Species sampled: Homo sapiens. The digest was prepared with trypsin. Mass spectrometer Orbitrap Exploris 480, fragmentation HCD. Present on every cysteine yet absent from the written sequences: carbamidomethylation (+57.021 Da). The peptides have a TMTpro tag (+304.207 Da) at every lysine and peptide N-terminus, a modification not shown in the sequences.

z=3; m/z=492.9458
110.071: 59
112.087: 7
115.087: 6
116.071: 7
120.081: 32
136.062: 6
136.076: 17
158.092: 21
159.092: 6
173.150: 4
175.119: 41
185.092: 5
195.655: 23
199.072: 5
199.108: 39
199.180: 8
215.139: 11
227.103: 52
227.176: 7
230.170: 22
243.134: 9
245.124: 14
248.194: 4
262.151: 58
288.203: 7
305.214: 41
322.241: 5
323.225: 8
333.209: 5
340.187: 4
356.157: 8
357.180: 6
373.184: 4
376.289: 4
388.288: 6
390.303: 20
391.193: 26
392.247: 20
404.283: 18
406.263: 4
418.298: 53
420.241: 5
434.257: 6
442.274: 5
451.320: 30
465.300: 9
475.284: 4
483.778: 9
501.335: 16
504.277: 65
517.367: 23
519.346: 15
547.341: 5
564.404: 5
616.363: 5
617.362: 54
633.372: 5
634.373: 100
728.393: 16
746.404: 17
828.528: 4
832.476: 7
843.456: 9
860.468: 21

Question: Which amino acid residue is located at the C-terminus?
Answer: Residue: arginine (R).

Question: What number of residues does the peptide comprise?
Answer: 10 residues in total.

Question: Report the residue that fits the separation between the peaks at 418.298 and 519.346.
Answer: Observed difference: 101.048. Matching residue: threonine (T). Residue mass: 101.048.

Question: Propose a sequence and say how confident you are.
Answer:
- ITDPEILESR 0.99

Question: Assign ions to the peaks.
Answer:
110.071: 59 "unknown"
112.087: 7 "imm. R-NH3"
115.087: 6 "unknown"
116.071: 7 "unknown"
120.081: 32 "unknown"
136.062: 6 "unknown"
136.076: 17 "unknown"
158.092: 21 "y1-NH3"
159.092: 6 "unknown"
173.150: 4 "unknown"
175.119: 41 "y1"
185.092: 5 "unknown"
195.655: 23 "unknown"
199.072: 5 "unknown"
199.108: 39 "internal-PE-CO"
199.180: 8 "internal-IL-CO"
215.139: 11 "internal-EI-CO"
227.103: 52 "internal-PE"
227.176: 7 "internal-IL"
230.170: 22 "unknown"
243.134: 9 "internal-EI"
245.124: 14 "y2-NH3"
248.194: 4 "unknown"
262.151: 58 "y2"
288.203: 7 "unknown"
305.214: 41 "cleaved tag"
322.241: 5 "unknown"
323.225: 8 "unknown"
333.209: 5 "unknown"
340.187: 4 "internal-PEI"
356.157: 8 "unknown"
357.180: 6 "unknown"
373.184: 4 "y3-H2O"
376.289: 4 "unknown"
388.288: 6 "unknown"
390.303: 20 "a1"
391.193: 26 "y3"
392.247: 20 "unknown"
404.283: 18 "unknown"
406.263: 4 "unknown"
418.298: 53 "b1"
420.241: 5 "unknown"
434.257: 6 "unknown"
442.274: 5 "unknown"
451.320: 30 "unknown"
465.300: 9 "unknown"
475.284: 4 "unknown"
483.778: 9 "unknown"
501.335: 16 "b2-H2O"
504.277: 65 "y4"
517.367: 23 "unknown"
519.346: 15 "b2"
547.341: 5 "unknown"
564.404: 5 "unknown"
616.363: 5 "b3-H2O"
617.362: 54 "y5"
633.372: 5 "unknown"
634.373: 100 "b3"
728.393: 16 "y6-H2O"
746.404: 17 "y6"
828.528: 4 "unknown"
832.476: 7 "a5"
843.456: 9 "y7"
860.468: 21 "b5"

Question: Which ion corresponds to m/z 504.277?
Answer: The signal at m/z 504.277 corresponds to y4, namely the last 4 residues (LESR), charge 1+.

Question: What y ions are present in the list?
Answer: y1, y2, y3, y4, y5, y6 and y7.

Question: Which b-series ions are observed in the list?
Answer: b1, b2, b3 and b5.